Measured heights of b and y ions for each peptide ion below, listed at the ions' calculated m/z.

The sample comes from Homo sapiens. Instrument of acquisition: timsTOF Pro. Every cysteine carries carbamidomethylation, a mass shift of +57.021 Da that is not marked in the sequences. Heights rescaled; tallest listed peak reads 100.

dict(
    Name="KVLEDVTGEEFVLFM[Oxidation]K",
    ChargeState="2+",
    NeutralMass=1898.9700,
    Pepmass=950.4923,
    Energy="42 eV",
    masses=[294.148, 341.255, 441.217, 470.297, 554.301, 585.324, 653.369, 684.393, 785.440, 800.438, 842.462, 929.480, 971.504, 1058.523, 1100.547, 1115.544, 1216.592, 1247.615, 1346.684, 1459.768],
    heights=[20, 47, 42, 58, 86, 100, 22, 58, 32, 11, 21, 58, 30, 38, 48, 48, 43, 42, 46, 46],
    label=["y2", "b3", "y3", "b4", "y4", "b5", "y5", "b6", "b7", "y6", "b8", "y7", "b9", "y8", "b10", "y9", "y10", "b11", "b12", "b13"]
)

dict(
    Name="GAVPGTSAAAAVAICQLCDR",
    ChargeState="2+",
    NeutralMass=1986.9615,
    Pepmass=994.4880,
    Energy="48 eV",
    masses=[290.146, 450.177, 483.256, 563.261, 570.288, 641.325, 691.319, 712.362, 783.400, 851.350, 854.437, 953.505, 964.434, 1024.542, 1035.471, 1134.539, 1137.626, 1205.577, 1276.614, 1347.651, 1418.688, 1505.720, 1606.768],
    heights=[21, 11, 44, 29, 11, 9, 41, 68, 72, 56, 41, 47, 38, 9, 100, 37, 39, 61, 29, 48, 32, 10, 32],
    label=["y2", "y3", "b6", "y4", "b7", "b8", "y5", "b9", "b10", "y6", "b11", "b12", "y7", "b13", "y8", "y9", "b14", "y10", "y11", "y12", "y13", "y14", "y15"]
)

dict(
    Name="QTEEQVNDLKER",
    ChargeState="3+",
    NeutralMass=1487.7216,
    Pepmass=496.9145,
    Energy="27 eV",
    masses=[304.162, 387.709, 432.257, 437.243, 488.199, 501.272, 545.341, 565.794, 616.257, 660.367, 680.839, 774.410, 873.479, 1001.537, 1130.580],
    heights=[34, 48, 77, 62, 31, 20, 62, 75, 47, 100, 54, 99, 28, 21, 31],
    label=["y2", "y6++", "y3", "y7++", "b4", "y8++", "y4", "y9++", "b5", "y5", "y11++", "y6", "y7", "y8", "y9"]
)

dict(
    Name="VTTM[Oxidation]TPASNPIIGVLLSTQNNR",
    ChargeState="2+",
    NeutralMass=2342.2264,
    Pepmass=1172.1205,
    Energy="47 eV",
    masses=[289.162, 403.205, 449.206, 531.263, 550.254, 632.311, 718.344, 719.343, 805.376, 832.427, 919.419, 945.511, 1044.580, 1101.601, 1129.556, 1214.685, 1242.640, 1299.661, 1398.730, 1424.822, 1511.814],
    heights=[56, 30, 38, 70, 98, 77, 32, 95, 52, 53, 10, 100, 21, 44, 76, 39, 45, 83, 40, 10, 10],
    label=["y2", "y3", "b4", "y4", "b5", "y5", "b7", "y6", "b8", "y7", "b9", "y8", "y9", "y10", "b11", "y11", "b12", "b13", "b14", "y13", "b15"]
)

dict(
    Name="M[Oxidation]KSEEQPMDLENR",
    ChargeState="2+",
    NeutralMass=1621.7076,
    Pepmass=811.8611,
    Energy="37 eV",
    masses=[276.138, 289.162, 492.212, 531.289, 646.315, 749.313, 874.409, 1002.467, 1131.510, 1347.584, 1448.603],
    heights=[35, 76, 36, 100, 89, 39, 89, 65, 67, 15, 35],
    label=["b2", "y2", "b4", "y4", "y5", "b6", "y7", "y8", "y9", "y11", "b12"]
)

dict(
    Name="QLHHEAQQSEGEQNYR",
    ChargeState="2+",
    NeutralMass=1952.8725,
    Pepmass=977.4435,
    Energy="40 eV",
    masses=[379.209, 580.284, 645.310, 716.347, 895.390],
    heights=[100, 81, 83, 37, 14],
    label=["b3", "y4", "b5", "b6", "y7"]
)

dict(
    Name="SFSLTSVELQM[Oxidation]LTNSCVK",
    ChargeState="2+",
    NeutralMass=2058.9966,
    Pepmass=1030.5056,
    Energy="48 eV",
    masses=[322.140, 406.212, 435.224, 493.244, 536.271, 607.287, 623.304, 708.334, 722.372, 821.419, 851.415, 968.454, 1096.513, 1209.597, 1338.639, 1352.677],
    heights=[79, 33, 100, 74, 25, 61, 44, 29, 39, 55, 53, 43, 56, 55, 34, 35],
    label=["b3", "y3", "b4", "y4", "b5", "y5", "b6", "y6", "b7", "y7", "b8", "y8", "y9", "y10", "y11", "b12"]
)

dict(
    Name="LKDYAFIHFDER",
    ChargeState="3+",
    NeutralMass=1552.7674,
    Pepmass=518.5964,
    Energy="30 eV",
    masses=[242.186, 304.162, 352.162, 357.213, 408.704, 419.188, 482.238, 494.766, 517.756, 520.277, 566.257, 568.300, 591.314, 599.288, 625.814, 656.801, 703.316, 720.849, 738.382, 816.400, 851.466, 963.468, 1034.505, 1197.569, 1312.596],
    heights=[6, 91, 23, 9, 11, 34, 9, 3, 12, 4, 88, 5, 7, 15, 8, 30, 100, 14, 8, 39, 1, 18, 21, 8, 6],
    label=["b2", "y2", "y5++", "b3", "y6++", "y3", "y7++", "b8++", "y8++", "b4", "y4", "b9++", "b5", "y9++", "b10++", "y10++", "y5", "y11++", "b6", "y6", "b7", "y7", "y8", "y9", "y10"]
)

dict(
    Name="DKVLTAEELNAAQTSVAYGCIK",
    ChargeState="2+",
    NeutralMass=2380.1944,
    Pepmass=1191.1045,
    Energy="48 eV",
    masses=[244.129, 456.282, 477.249, 628.366, 640.312, 711.349, 757.409, 810.418, 886.452, 999.536, 1113.579, 1197.593, 1255.653, 1268.630, 1382.673, 1571.791],
    heights=[55, 100, 62, 24, 16, 33, 12, 22, 44, 46, 48, 28, 10, 45, 49, 52],
    label=["b2", "b4", "y4", "b6", "y5", "y6", "b7", "y7", "b8", "b9", "b10", "y11", "b12", "y12", "y13", "b15"]
)

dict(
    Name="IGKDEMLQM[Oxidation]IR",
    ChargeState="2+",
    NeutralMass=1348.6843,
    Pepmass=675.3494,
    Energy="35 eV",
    masses=[414.235, 435.238, 543.277, 563.297, 674.318, 676.381, 807.422, 915.460, 936.464, 1051.491],
    heights=[14, 39, 38, 90, 30, 100, 77, 64, 29, 19],
    label=["b4", "y3", "b5", "y4", "b6", "y5", "y6", "b8", "y7", "y8"]
)

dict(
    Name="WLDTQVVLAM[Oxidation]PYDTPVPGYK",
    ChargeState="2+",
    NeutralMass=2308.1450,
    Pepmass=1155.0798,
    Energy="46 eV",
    masses=[300.171, 367.198, 415.198, 464.250, 516.245, 644.304, 660.372, 743.372, 761.419, 842.441, 876.446, 955.525, 1026.562, 1136.562, 1173.597, 1283.598, 1354.635, 1467.719, 1566.787, 1665.856],
    heights=[51, 35, 67, 100, 23, 50, 75, 90, 43, 52, 54, 56, 37, 38, 21, 33, 18, 17, 29, 38],
    label=["b2", "y3", "b3", "y4", "b4", "b5", "y6", "b6", "y7", "b7", "y8", "b8", "b9", "y10", "b10", "y11", "y12", "y13", "y14", "y15"]
)

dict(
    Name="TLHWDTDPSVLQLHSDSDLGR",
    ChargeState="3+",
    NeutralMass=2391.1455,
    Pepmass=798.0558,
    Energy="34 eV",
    masses=[345.224, 352.198, 435.193, 443.704, 460.251, 483.719, 500.246, 538.277, 547.283, 564.276, 576.770, 620.818, 633.312, 653.304, 662.310, 697.341, 713.868, 749.342, 753.883, 754.352, 762.394, 819.908, 822.412, 865.928, 869.379, 870.432, 886.401, 927.945, 999.485, 1020.985, 1024.471, 1053.464, 1109.524, 1127.544, 1152.532, 1240.628, 1265.616],
    heights=[62, 78, 38, 24, 59, 36, 33, 44, 28, 41, 50, 38, 17, 32, 38, 23, 29, 76, 51, 33, 100, 23, 20, 32, 37, 22, 45, 51, 31, 57, 33, 31, 35, 5, 39, 28, 19],
    label=["y3", "b3", "b7++", "y8++", "y4", "b8++", "y9++", "b4", "y5", "y10++", "b10++", "y11++", "b11++", "b5", "y6", "b12++", "y13++", "y7", "b13++", "b6", "y14++", "y15++", "b14++", "b15++", "b7", "y16++", "y8", "y17++", "y9", "y18++", "b18++", "b9", "b20++", "y10", "b10", "y11", "b11"]
)